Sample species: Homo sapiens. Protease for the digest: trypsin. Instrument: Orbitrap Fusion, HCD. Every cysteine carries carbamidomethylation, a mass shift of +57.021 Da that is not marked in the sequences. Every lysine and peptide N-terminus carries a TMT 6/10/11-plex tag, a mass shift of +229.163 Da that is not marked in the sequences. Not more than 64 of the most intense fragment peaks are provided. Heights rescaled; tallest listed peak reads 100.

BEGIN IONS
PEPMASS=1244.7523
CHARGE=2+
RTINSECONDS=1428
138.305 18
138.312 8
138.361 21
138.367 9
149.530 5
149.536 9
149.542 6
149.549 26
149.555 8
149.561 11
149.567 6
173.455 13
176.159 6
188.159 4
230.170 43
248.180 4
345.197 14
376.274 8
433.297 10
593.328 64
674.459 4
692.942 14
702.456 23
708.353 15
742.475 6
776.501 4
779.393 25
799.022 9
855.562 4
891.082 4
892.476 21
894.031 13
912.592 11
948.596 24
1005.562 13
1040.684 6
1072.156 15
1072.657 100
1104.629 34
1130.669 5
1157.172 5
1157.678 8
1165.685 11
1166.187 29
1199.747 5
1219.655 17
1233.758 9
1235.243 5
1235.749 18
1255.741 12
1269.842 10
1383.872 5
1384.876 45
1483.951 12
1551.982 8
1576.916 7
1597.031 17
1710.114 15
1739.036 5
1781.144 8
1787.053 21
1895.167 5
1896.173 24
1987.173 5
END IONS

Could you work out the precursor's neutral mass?
Using (m/z − 1.00728) × 2, the mass is 2487.490 Da.

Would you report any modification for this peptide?
Negative.

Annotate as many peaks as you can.
376.274: y1 +K; 433.297: y2 +G; 593.328: y3 +C; 708.353: y4 +D; 779.393: y5 +A; 892.476: y6 +I; 1005.562: y7 +I; 1104.629: y8 +V; 1219.655: y9 +D; 1576.916: y10 +K; 1787.053: y12 +PL; 894.031: y12++; 1072.657: y13++ +K; 345.197: b1 +D; 702.456: b2 +K; 912.592: b4 +PL; 1269.842: b5 +K; 1384.876: b6 +D; 1483.951: b7 +V; 742.475: b7++; 1597.031: b8 +I; 799.022: b8++; 1710.114: b9 +I; 855.562: b9++; 1781.144: b10 +A; 891.082: b10++; 1896.173: b11 +D; 948.596: b11++; 674.459: a2; 1235.749: parent-H2O++; 230.170: cleaved tag

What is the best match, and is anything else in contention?
DKPLKDVIIADCGK
Certainty: 0.99
Lower-ranked matches: none found

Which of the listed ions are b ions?
b1, b2, b4, b5, b6, b7, b8, b9, b10 and b11.

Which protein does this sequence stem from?
Peptidyl-prolyl cis-trans isomerase B (PPIB, P23284), residues 191 to 204.

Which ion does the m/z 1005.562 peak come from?
The signal at m/z 1005.562 is annotated y7: the last 7 residues (IIADCGK), charge 1+.